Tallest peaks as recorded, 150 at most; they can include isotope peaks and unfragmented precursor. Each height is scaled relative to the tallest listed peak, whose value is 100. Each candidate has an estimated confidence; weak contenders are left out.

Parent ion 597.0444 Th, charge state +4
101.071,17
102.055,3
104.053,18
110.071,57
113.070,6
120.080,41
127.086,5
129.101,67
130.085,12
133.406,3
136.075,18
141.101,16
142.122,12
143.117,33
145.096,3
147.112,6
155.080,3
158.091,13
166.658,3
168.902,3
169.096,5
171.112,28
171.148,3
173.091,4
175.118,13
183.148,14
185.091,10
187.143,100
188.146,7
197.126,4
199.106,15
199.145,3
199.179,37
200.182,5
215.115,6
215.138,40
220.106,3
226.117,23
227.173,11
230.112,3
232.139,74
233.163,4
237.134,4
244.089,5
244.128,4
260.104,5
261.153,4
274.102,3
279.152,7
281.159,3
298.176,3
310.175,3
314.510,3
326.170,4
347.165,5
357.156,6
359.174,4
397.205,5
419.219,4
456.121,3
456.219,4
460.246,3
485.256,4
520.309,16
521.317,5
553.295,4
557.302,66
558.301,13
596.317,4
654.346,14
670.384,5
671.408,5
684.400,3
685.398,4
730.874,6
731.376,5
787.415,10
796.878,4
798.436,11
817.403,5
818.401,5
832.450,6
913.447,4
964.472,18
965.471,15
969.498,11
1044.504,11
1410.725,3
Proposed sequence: TPAGMVVHTGDFKMDQLPLDGR
Estimated confidence: very strong
Formula: C103H165N29O32S2 | Monoisotopic mass: 2384.1617 Da | Bonds covered: 11 of 21 | From protein: Ribonuclease J (rnj, O86842) | Position in protein: 163-184 | Organism: Streptomyces coelicolor | Order taken from the database: T1-P2, A3-M5, V6-H8, T9-K13, M14-D15
Ion assignments: 101.071 is immonium Q, 104.053 is immonium M, 110.071 is immonium H, 120.080 is immonium F, 158.091 is y1-NH3, 171.112 is a2, 175.118 is y1, 199.106 is b2, 215.115 is y2-NH3, 226.117 is internal-PAG, 232.139 is y2, 260.104 is internal-AGM, 274.102 is internal-TGD, 279.152 is y5 2+, 326.170 is internal-PLD, 347.165 is y3, 357.156 is internal-PAGM, 359.174 is internal-AGMV, 397.205 is b8 2+, 460.246 is y4, 557.302 is y5, 558.301 is y5 iso1, 670.384 is y6, 796.878 is y14 2+, 798.436 is y7, 964.472 is y17 2+, 1044.504 is y9

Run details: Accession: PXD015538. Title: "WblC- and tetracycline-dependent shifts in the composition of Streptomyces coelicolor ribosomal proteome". Organism: Streptomyces coelicolor A3(2). Sample details: strain: A3(2); material: 70S ribosome fraction; genotype: wblC deletion mutant; treatment: tetracycline; dose: 0.25 µg/ml; time: 2 h. The protease here was trypsin. Acquisition: HCD on Q Exactive.